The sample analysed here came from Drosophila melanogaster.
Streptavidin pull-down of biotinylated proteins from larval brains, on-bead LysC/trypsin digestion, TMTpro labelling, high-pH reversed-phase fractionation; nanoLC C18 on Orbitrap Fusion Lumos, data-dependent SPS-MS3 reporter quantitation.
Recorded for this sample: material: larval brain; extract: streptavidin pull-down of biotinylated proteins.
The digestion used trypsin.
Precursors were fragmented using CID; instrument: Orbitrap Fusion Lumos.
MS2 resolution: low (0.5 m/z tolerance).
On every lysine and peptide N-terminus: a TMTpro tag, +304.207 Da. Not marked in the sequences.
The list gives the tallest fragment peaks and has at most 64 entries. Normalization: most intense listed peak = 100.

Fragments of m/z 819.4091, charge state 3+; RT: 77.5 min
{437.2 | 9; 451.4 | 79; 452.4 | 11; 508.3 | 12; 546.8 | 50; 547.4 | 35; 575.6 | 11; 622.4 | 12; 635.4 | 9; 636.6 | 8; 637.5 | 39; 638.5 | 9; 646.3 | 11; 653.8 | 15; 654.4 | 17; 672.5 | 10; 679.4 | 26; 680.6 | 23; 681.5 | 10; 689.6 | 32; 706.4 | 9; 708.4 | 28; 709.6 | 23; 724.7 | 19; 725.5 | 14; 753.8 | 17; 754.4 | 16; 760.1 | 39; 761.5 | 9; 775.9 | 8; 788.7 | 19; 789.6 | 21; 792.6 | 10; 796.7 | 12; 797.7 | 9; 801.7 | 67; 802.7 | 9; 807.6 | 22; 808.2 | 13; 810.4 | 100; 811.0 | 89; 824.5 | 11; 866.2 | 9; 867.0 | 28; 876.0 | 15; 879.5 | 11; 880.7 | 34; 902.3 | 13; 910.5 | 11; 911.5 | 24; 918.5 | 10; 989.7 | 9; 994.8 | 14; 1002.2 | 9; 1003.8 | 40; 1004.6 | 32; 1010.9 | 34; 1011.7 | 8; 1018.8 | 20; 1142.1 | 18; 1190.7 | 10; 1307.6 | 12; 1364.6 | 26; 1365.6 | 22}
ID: MSSPDGLDQAAAESLGNSFVR 0.90
Chemical formula: C97[13C]7H167N27[15N]2O37S
Theoretical neutral mass: 2455.1974 Da
Mass error: +3.3 ppm
Share of listed intensity explained: 16%
Protein's organism: Drosophila melanogaster
Neutral mass: 2455.205 Da
Residues the ladder does not order: S2-A10, A12-S14, F19-R21
Fragment matches: 880.7: b15-H2O++ | 1010.9: y20++ | 689.6: b11++ | 679.4: y6 | 789.6: y15++ or b13++ | 1018.8: b18++ | 653.8: b10++ | 508.3: y4 | 622.4: y5 | 879.5: y8 or b6 | 792.6: y7